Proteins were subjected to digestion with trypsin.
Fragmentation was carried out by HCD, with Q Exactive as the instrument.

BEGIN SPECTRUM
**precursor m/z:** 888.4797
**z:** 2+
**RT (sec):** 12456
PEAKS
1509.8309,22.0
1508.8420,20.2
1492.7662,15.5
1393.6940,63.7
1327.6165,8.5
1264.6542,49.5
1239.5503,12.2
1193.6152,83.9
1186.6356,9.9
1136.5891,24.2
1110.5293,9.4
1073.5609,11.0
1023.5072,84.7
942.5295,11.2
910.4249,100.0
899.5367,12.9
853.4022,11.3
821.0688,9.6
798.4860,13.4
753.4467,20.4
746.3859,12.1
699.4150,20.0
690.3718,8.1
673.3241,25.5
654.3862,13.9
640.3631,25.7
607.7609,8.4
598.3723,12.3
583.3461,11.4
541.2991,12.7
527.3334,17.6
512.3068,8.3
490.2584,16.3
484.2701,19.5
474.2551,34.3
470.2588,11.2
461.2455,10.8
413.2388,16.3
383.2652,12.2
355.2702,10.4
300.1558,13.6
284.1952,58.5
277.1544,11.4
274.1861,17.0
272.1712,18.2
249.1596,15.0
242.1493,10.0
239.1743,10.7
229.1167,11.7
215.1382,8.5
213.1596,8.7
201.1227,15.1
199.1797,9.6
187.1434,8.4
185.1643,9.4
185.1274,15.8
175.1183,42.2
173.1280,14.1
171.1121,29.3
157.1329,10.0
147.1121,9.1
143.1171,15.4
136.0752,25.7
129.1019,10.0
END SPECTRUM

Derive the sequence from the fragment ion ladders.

The precursor ion at m/z 888.4797 carries charge 2+, so its neutral mass is 1774.945 Da.

For the y series, read from the C-terminus and start from water plus a proton (19.018):
y1 175.1183: +156.1005 = R
y2 274.1861: +99.0678 = V
y4 490.2584: +216.0723 = a mass that would fit D + T, or E + S
y6 690.3718: +200.1134 = a mass that would fit L/I + S, or T + V
y7 853.4022: +163.0304 = M(+31.99)
y8 910.4249: +57.0227 = G
y9 1023.5072: +113.0823 = L/I
y10 1136.5891: +113.0819 = L/I
y11 1193.6152: +57.0261 = G
y12 1264.6542: +71.0390 = A
y13 1393.6940: +129.0398 = E
y14 1492.7662: +99.0722 = V
MH+ exceeds the last y ion by 283.19, corresponding to a gap (residues unknown)

Reading the b ions from the N-terminus, with a proton (1.007) as the start:
b2 171.1121: +170.1048 = a mass that would fit A + V, or G + L/I
b3 284.1952: +113.0831 = L/I
b4 383.2652: +99.0700 = V
b5 512.3068: +129.0416 = E
b6 583.3461: +71.0393 = A
b7 640.3631: +57.0170 = G
b8 753.4467: +113.0836 = L/I

Putting the steps together: <170.1048>LVEAGLLGM(diox)<200.1134><216.0723>VR. This is not a full sequence. Each L may be isoleucine.

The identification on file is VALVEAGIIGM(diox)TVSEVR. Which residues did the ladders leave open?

VA accounts for the 170.1048 gap (calc. 170.106).
TV accounts for the 200.1134 gap (calc. 200.116).
SE accounts for the 216.0723 gap (calc. 216.075).
The peptide's calculated mass is 1774.950 Da.

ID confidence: strong
Peak annotations:
y1 +R	175.1183
y2 +V	274.1861
y4 +SE	490.2584
y6 +TV	690.3718
y7 +M(diox)	853.4022
y8 +G	910.4249
y9 +I	1023.5072
y10 +I	1136.5891
y11 +G	1193.6152
y12 +A	1264.6542
y13 +E	1393.6940
y14 +V	1492.7662
b2 +VA	171.1121
b3 +L	284.1952
b4 +V	383.2652
b5 +E	512.3068
b6 +A	583.3461
b7 +G	640.3631
b8 +I	753.4467
a2	143.1171
a4	355.2702
internal-AL-CO	157.1329
internal-TV-CO	173.1280
internal-AL	185.1274
internal-LV-CO	185.1643
internal-TV	201.1227
internal-LV	213.1596
internal-VE	229.1167
internal-AGI	242.1493
internal-VEA	300.1558
internal-ALVE	413.2388